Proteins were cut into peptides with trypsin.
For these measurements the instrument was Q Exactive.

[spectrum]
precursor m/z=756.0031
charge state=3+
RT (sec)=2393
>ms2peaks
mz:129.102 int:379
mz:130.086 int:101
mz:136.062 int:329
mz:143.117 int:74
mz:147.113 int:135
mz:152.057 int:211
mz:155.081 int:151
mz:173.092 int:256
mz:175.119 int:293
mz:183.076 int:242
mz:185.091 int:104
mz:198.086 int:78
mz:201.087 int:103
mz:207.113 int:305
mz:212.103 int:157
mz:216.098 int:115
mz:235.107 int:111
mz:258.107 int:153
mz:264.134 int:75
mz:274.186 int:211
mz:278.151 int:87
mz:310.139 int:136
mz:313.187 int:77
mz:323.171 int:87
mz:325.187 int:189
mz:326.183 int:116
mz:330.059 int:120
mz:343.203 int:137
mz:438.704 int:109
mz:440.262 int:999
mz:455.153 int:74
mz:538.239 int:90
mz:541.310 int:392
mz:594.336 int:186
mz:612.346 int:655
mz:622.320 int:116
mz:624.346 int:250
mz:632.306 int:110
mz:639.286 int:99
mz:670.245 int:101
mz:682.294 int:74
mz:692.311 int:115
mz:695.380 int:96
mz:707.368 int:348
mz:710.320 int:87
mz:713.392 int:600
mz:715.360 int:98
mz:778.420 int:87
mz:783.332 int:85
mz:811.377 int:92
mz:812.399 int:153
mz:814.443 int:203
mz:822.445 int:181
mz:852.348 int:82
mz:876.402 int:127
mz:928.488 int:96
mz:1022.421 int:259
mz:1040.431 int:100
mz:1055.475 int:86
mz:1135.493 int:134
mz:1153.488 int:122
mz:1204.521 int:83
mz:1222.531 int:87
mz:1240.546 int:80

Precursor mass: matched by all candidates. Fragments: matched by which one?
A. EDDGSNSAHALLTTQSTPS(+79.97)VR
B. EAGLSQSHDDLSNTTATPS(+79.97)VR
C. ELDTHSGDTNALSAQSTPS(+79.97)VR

B
The b and y ions that match come to 4 for A, 10 for B and 4 for C.

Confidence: near certain
Peak annotations: 175.119 (y1), 274.186 (y2), 538.239 (y4), 639.286 (y5), 710.320 (y6), 811.377 (y7), 201.087 (b2), 258.107 (b3), 1040.431 (b10), 1240.546 (b12), 343.203 (y3-H3PO4), 440.262 (y4-H3PO4), 541.310 (y5-H3PO4), 612.346 (y6-H3PO4), 692.311 (y6-H2O), 713.392 (y7-H3PO4), 814.443 (y8-H3PO4), 928.488 (y9-H3PO4), 622.320 (y12-H3PO4^2), 183.076 (b2-H2O), 1022.421 (b10-H2O), 1135.493 (b11-H2O), 1222.531 (b12-H2O), 173.092 (a2), 198.086 (internal SQ-H2O), 216.098 (internal SQ), 455.153 (internal SHDD)